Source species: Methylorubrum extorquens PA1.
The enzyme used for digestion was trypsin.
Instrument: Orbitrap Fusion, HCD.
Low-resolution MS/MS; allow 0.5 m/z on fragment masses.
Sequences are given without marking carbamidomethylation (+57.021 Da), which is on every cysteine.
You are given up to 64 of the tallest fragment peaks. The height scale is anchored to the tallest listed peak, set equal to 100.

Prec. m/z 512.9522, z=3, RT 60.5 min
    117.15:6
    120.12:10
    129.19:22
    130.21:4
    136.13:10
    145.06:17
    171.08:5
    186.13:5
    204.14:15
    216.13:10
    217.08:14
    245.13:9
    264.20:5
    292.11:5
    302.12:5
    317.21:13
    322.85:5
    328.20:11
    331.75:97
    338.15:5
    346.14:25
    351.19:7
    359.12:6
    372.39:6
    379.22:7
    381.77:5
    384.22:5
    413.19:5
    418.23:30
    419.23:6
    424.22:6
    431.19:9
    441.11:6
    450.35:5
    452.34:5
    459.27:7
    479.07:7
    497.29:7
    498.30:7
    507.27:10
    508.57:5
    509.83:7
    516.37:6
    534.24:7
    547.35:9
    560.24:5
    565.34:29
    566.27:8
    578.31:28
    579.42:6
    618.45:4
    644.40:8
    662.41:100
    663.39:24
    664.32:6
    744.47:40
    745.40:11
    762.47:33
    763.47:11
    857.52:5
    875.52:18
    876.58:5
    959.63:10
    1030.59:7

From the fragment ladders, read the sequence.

The 3+ precursor at m/z 512.9522 corresponds to a neutral mass of 1535.835 Da.

y ladder (C-terminus first), start = water + proton (19.018):
y2 204.14: +185.12 = maybe A + N, or G + K/Q; order not shown
y3 317.21: +113.07 = L/I
y4 418.23: +101.02 = T
y5 565.34: +147.11 = F
y6 662.41: +97.07 = P
y? 959.63: +297.22 = maybe C(+57.02) + H; order not shown
y? 1030.59: +70.96 = A
Gap between the last y ion and the whole peptide (MH+): 506.25 = unidentified residues

b series (read from the N-terminus; start 1.007, a proton):
b2 145.06: +144.05 = maybe G + S; order not shown
b3 216.13: +71.07 = A
b4 379.22: +163.09 = Y
b5 507.27: +128.05 = K/Q
b6 578.31: +71.04 = A
b8 762.47: +184.16 = maybe A + L/I, or P + S; order not shown
b9 875.52: +113.05 = L/I

That gives [144.05]AY(K/Q)A[184.16]LPFTL[185.12]; these steps do not settle the rest. Read L as L or I.

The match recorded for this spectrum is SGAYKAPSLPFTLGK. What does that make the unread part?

144.05 Da is SG, whose residues add up to 144.053.
184.16 Da is PS, whose residues add up to 184.085.
185.12 Da is GK, whose residues add up to 185.116.
Total: 1535.835 Da calculated, 1535.835 Da from the precursor.

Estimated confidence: very high, 99%
Fragment matches: 204.14 is y(2), 317.21 is y(3), 418.23 is y(4), 565.34 is y(5), 662.41 is y(6), 331.75 is y(6)(2+), 959.63 is y(9), 1030.59 is y(10), 145.06 is b(2), 216.13 is b(3), 379.22 is b(4), 507.27 is b(5), 578.31 is b(6), 338.15 is b(7)(2+), 762.47 is b(8), 381.77 is b(8)(2+), 875.52 is b(9), 129.19 is y(1)-H2O, 186.13 is y(2)-H2O, 547.35 is y(5)-H2O, 644.40 is y(6)-H2O, 744.47 is b(8)-H2O, 857.52 is b(9)-H2O, 117.15 is a(2), 351.19 is a(4), 120.12 is immonium F, 136.13 is immonium Y, 419.23 is y(4) iso1, 566.27 is y(5) iso1, 579.42 is b(6) iso1, 663.39 is y(6) iso1, 745.40 is b(8)-H2O iso1, 763.47 is b(8) iso1, 876.58 is b(9) iso1